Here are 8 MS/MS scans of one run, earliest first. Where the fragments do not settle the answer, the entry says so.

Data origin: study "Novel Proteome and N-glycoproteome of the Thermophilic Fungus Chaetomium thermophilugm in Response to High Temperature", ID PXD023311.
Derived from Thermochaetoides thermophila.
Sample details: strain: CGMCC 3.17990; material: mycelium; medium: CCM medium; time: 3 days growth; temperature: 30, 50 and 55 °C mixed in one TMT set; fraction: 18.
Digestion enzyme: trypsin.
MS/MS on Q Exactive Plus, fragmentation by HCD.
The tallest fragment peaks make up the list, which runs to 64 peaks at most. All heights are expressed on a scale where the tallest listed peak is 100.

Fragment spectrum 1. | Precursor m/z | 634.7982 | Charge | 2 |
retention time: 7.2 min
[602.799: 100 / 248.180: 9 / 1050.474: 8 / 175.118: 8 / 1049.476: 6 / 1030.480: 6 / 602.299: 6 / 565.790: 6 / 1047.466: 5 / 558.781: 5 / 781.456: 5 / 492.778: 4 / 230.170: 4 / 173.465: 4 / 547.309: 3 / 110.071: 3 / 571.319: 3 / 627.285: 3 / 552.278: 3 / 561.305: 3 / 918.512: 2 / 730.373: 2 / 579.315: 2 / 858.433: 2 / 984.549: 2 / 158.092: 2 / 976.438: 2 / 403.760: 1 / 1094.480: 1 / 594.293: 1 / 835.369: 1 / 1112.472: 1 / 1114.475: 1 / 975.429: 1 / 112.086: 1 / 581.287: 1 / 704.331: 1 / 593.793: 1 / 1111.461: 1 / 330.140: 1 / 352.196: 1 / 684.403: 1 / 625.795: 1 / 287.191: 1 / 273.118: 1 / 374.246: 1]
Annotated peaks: 112.09 is immonium R-17 | 158.09 is y(1)-17 | 175.12 is y(1) | 230.17 is tag ion | 273.12 is y(2)-17 | 287.19 is b(1) | 330.14 is y(3)-17 | 602.80 is p-64^2 | 625.80 is p-18^2 | 704.33 is y(6) | 730.37 is b(5)-64 | 835.37 is y(7) | 858.43 is b(6)-64 | 1030.48 is b(8)-64 | 1094.48 is b(8)
Shortlist: {"[+229.1629]-GM[+15.9949]MTQQGDR": "favoured, 80%", "[+229.1629]-GMM[+15.9949]TQQGDR": "outside chance, 10%"}
The fragments leave the site open.
From protein: COP9 signalosome complex subunit 1 (CTHT_0024380, G0S5D1)
Protein's organism: Chaetomium thermophilum
Measured neutral mass: 1267.582 Da

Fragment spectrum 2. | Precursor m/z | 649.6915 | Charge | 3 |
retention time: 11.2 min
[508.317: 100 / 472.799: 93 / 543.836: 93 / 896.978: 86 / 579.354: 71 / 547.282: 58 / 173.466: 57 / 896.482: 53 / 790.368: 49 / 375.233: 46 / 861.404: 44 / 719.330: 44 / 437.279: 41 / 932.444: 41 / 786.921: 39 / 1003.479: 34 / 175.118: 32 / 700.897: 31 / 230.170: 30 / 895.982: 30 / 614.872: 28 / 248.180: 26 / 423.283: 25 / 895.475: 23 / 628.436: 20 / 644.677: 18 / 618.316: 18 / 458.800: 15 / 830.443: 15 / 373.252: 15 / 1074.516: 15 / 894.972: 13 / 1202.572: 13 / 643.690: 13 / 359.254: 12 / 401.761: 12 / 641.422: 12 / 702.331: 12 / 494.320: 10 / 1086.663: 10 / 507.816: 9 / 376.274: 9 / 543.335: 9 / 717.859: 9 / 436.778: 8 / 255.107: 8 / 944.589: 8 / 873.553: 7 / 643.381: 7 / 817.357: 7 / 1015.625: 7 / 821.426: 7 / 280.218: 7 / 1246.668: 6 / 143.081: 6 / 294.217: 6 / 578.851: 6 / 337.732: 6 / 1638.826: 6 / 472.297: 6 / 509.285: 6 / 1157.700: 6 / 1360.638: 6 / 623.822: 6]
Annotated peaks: 143.08 is int. AA | 175.12 is y(1) | 230.17 is tag ion | 294.22 is b(1)^2 | 337.73 is b(2)^2 | 373.25 is b(3)^2 | 375.23 is y(3) | 401.76 is b(4)^2 | 437.28 is b(5)^2 | 472.80 is b(6)^2 | 508.32 is b(7)^2 | 543.84 is b(8)^2 | 547.28 is y(5) | 579.35 is b(9)^2 | 614.87 is b(10)^2 | 643.38 is b(11)^2 | 643.69 is p-18^3 | 700.90 is b(12)^2 | 719.33 is y(7) | 786.92 is b(14)^2 | 790.37 is y(8) | 821.43 is b(15)-18^2 | 830.44 is b(15)^2 | 861.40 is y(9) | 873.55 is b(5) | 932.44 is y(10) | 944.59 is b(6) | 1003.48 is y(11) | 1015.63 is b(7) | 1074.52 is y(12) | 1086.66 is b(8) | 1157.70 is b(9) | 1202.57 is y(14) | 1360.64 is y(16)
Shortlist: {"[+229.1629]-K[+229.1629]SAGAAAAAAGDGDSIR": "secure, 99%"}
PTMs: a TMT 6/10/11-plex tag on the N-terminus and a TMT 6/10/11-plex tag on K1
Intensity explained: 66%
From protein: Uncharacterized protein (CTHT_0046190, G0S9K3)
Protein's organism: Chaetomium thermophilum
Measured neutral mass: 1946.053 Da

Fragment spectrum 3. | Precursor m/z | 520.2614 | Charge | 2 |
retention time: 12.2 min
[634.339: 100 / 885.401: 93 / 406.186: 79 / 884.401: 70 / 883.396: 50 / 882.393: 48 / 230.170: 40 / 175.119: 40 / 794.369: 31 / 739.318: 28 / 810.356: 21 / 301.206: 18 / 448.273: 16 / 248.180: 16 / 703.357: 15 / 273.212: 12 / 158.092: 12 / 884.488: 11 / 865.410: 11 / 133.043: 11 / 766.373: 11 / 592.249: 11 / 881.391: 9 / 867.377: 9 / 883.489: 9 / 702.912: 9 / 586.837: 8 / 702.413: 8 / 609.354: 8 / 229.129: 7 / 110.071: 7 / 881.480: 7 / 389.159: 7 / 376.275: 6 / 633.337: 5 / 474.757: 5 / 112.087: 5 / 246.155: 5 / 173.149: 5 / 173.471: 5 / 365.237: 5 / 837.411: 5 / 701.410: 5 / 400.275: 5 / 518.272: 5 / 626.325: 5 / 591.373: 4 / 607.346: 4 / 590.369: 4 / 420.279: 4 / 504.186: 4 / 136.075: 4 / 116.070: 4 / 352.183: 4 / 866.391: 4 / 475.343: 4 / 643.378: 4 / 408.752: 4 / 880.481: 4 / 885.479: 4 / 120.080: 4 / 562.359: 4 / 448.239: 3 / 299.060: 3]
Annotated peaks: 112.09 is immonium R-17 | 120.08 is immonium F | 133.04 is immonium C(cam) | 158.09 is y(1)-17 | 175.12 is y(1) | 229.13 is y(2)-17 | 230.17 is tag ion | 246.16 is y(2) | 273.21 is a(1) | 301.21 is b(1) | 389.16 is y(3)-17 | 406.19 is y(3) | 420.28 is a(2) | 448.27 is b(2) | 504.19 is y(4)-17 | 592.25 is y(5) | 634.34 is b(4) | 739.32 is y(6) | 766.37 is a(5) | 794.37 is b(5) | 837.41 is a(6) | 865.41 is b(6)
Shortlist: {"[+229.1629]-AFADC[+57.0215]AR": "secure, 98%"}
PTMs: a TMT 6/10/11-plex tag on the N-terminus and carbamidomethylation on C5
Intensity explained: 48%
From protein: COX assembly mitochondrial protein (CTHT_0060600, G0SF29)
Protein's organism: Chaetomium thermophilum
Measured neutral mass: 1038.508 Da

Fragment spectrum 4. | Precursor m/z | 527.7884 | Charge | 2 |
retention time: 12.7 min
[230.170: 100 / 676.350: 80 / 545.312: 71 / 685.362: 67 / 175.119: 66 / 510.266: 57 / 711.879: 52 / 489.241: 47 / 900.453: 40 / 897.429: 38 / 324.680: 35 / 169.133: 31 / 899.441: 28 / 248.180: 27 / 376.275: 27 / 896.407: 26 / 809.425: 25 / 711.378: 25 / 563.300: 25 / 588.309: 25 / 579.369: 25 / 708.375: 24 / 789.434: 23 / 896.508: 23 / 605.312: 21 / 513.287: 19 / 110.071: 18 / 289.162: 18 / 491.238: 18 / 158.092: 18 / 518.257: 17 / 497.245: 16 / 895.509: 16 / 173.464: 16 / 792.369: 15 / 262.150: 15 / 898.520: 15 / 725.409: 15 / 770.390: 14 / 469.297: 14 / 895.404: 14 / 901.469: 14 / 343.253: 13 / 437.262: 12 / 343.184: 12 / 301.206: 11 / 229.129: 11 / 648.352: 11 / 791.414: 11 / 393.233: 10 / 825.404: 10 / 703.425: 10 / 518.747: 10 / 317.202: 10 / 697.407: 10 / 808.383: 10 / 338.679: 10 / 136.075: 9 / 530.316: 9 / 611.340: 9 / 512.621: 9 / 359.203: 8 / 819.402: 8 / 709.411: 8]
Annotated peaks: 136.08 is immonium Y | 158.09 is y(1)-17 | 175.12 is y(1) | 229.13 is y(2)-17 | 230.17 is tag ion | 317.20 is b(1) | 510.27 is y(4) | 545.31 is b(3) | 708.38 is b(4) | 791.41 is b(5)-18 | 809.43 is b(5)
Shortlist: {"[+229.1629]-SIDYTAR": "secure, 99%"}
PTMs: a TMT 6/10/11-plex tag on the N-terminus
Intensity explained: 27%
From protein: RNA polymerase I-like protein (CTHT_0069730, G0SHE4)
Protein's organism: Chaetomium thermophilum
Measured neutral mass: 1053.562 Da

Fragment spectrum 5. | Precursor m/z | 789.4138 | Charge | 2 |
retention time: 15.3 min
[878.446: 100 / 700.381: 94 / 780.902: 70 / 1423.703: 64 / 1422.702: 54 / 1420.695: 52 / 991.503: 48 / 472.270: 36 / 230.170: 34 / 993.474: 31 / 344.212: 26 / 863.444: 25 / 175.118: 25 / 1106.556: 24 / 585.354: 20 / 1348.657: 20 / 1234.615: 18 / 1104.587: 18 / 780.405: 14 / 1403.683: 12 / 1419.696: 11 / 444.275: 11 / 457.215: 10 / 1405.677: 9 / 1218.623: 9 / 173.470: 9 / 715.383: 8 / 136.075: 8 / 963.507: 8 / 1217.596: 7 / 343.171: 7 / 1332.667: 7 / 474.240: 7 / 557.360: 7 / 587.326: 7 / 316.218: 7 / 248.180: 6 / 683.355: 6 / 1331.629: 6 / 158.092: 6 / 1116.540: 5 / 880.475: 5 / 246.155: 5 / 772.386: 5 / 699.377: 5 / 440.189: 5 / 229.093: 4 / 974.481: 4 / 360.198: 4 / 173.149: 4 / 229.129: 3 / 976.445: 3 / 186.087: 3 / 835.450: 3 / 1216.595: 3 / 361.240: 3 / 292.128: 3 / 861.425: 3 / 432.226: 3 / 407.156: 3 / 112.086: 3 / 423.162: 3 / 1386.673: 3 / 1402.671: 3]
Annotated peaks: 112.09 is immonium R-17 | 136.08 is immonium Y | 158.09 is y(1)-17 | 175.12 is y(1) | 186.09 is int. NA | 229.09 is int. NN | 229.13 is y(2)-17 | 230.17 is tag ion | 246.16 is y(2) | 292.13 is int. YQ | 316.22 is a(1) | 343.17 is y(3)-17 | 344.21 is b(1) | 360.20 is y(3) | 407.16 is int. DYQ | 444.28 is a(2) | 457.22 is y(4)-17 | 472.27 is b(2) | 474.24 is y(4) | 557.36 is a(3) | 585.35 is b(3) | 587.33 is y(5) | 683.36 is b(4)-17 | 700.38 is b(4) | 715.38 is y(6) | 780.41 is p-18^2 | 780.90 is p-17^2 | 835.45 is a(5) | 861.43 is y(7)-17 | 863.44 is b(5) | 878.45 is y(7) | 963.51 is a(6) | 974.48 is b(6)-17 | 976.45 is y(8)-17 | 991.50 is b(6) | 993.47 is y(8) | 1104.59 is b(7) | 1106.56 is y(9) | 1216.60 is y(10)-18 | 1217.60 is y(10)-17 | 1218.62 is b(8) | 1234.62 is y(10) | 1332.67 is b(9) | 1386.67 is b(10)-17
Shortlist: {"[+229.1629]-NQIDYQINNAR": "secure, 99%"}
PTMs: a TMT 6/10/11-plex tag on the N-terminus
Intensity explained: 73%
From protein: Endocytosis protein 3 (CTHT_0038390, G0S8K3)
Protein's organism: Chaetomium thermophilum
Measured neutral mass: 1576.813 Da

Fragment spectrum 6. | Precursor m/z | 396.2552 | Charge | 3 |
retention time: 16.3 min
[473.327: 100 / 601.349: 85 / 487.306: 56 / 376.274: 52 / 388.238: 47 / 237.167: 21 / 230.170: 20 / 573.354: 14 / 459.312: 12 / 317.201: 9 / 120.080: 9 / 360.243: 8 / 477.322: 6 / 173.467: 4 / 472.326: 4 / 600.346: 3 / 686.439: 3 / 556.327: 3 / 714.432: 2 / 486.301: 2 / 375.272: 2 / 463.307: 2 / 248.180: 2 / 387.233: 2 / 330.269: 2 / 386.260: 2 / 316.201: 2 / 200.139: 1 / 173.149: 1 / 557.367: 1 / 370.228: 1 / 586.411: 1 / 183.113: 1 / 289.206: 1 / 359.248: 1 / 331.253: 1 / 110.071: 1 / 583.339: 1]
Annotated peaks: 230.17 is tag ion | 237.17 is y(2)^2 | 289.21 is a(1) | 317.20 is b(1) | 359.25 is y(1)-17 | 360.24 is a(2) | 370.23 is b(2)-18 | 376.27 is y(1) | 388.24 is b(2) | 459.31 is a(3) | 473.33 is y(2) | 487.31 is b(3) | 573.35 is a(4) | 583.34 is b(4)-18 | 586.41 is y(3) | 601.35 is b(4) | 686.44 is a(5) | 714.43 is b(5)
Shortlist: {"[+229.1629]-SAVNLPK[+229.1629]": "secure, 99%"}
PTMs: a TMT 6/10/11-plex tag on the N-terminus and a TMT 6/10/11-plex tag on K7
Intensity explained: 90%
From protein: Mitochondrial intermediate peptidase (CTHT_0053100, G0SDV2)
Protein's organism: Chaetomium thermophilum
Measured neutral mass: 1185.744 Da

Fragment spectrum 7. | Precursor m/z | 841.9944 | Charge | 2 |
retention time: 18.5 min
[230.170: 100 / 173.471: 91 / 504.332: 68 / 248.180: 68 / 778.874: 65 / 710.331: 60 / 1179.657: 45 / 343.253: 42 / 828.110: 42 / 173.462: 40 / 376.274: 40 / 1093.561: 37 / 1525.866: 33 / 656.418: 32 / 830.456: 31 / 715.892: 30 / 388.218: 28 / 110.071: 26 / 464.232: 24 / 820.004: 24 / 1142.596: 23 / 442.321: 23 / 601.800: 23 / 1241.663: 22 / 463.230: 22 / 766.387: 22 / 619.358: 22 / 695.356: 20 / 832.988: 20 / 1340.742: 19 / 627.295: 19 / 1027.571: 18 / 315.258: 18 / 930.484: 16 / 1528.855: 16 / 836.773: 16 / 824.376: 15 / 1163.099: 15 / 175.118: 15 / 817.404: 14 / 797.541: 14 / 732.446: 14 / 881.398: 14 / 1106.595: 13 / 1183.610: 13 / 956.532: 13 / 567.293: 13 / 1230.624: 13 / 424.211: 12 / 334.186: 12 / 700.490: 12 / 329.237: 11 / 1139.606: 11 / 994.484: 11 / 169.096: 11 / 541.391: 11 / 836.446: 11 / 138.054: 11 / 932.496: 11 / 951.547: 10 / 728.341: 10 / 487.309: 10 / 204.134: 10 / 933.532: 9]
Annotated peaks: 110.07 is immonium H | 230.17 is tag ion | 315.26 is a(1) | 343.25 is b(1) | 376.27 is y(1) | 442.32 is b(2) | 487.31 is y(2)-17 | 504.33 is y(2) | 541.39 is b(3) | 619.36 is y(3) | 656.42 is b(4) | 732.45 is y(4) | 832.99 is p-18^2 | 933.53 is b(7)-18 | 951.55 is b(7) | 956.53 is y(6) | 1027.57 is y(7) | 1142.60 is y(8) | 1179.66 is b(9) | 1241.66 is y(9) | 1340.74 is y(10)
Shortlist: {"[+229.1629]-IVVDASHIDQK[+229.1629]": "secure, 99%"}
PTMs: a TMT 6/10/11-plex tag on the N-terminus and a TMT 6/10/11-plex tag on K11
Intensity explained: 37%
From protein: Protein CMS1 (CSM1, G0S1B3)
Protein's organism: Chaetomium thermophilum
Measured neutral mass: 1681.974 Da

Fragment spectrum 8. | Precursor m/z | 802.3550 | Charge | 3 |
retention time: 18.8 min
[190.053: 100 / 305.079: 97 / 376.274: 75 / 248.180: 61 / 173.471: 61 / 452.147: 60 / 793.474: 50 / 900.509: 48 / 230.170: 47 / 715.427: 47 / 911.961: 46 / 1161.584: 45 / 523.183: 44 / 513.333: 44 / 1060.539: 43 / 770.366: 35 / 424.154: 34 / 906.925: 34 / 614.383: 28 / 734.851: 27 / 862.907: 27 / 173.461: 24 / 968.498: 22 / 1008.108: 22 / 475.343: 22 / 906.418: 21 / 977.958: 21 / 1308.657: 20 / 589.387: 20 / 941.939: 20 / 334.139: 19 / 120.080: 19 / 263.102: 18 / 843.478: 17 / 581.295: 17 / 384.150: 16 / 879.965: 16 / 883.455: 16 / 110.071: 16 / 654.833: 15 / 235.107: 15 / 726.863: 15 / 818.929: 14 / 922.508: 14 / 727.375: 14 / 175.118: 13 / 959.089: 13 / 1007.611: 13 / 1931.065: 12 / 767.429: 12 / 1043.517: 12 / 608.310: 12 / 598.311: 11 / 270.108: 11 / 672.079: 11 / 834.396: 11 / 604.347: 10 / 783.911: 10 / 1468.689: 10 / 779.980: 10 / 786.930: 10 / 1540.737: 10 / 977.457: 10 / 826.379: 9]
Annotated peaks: 110.07 is immonium H | 120.08 is immonium F | 190.05 is b(1) | 230.17 is tag ion | 235.11 is int. DF-28 | 263.10 is int. DF | 305.08 is b(2) | 334.14 is int. DFA | 376.27 is y(1) | 424.15 is a(3) | 452.15 is b(3) | 513.33 is y(2) | 523.18 is b(4) | 581.30 is y(8)^2 | 614.38 is y(3) | 654.83 is y(9)^2 | 715.43 is y(4) | 734.85 is y(10)^2 | 770.37 is y(11)^2 | 834.40 is y(12)^2 | 843.48 is y(5) | 862.91 is y(13)^2 | 900.51 is y(6) | 906.42 is y(14)^2 | 906.93 is y(14)^2 isotope | 941.94 is y(15)^2 | 977.46 is y(16)^2 | 977.96 is y(16)^2 isotope | 1043.52 is y(7)-17 | 1060.54 is y(7) | 1161.58 is y(8) | 1308.66 is y(9) | 1468.69 is y(10)
Shortlist: {"[+42.0106]-M[+15.9949]DFAASGQAC[+57.0215]FTC[+57.0215]GQTTHK[+229.1629]": "secure, 99%"}
PTMs: acetylation on the N-terminus, oxidation on M1, carbamidomethylation on C10, carbamidomethylation on C13 and a TMT 6/10/11-plex tag on K19
Intensity explained: 65%
From protein: DNA-binding protein hexbp-like protein (CTHT_0063610, G0SEG0)
Protein's organism: Chaetomium thermophilum
Measured neutral mass: 2404.043 Da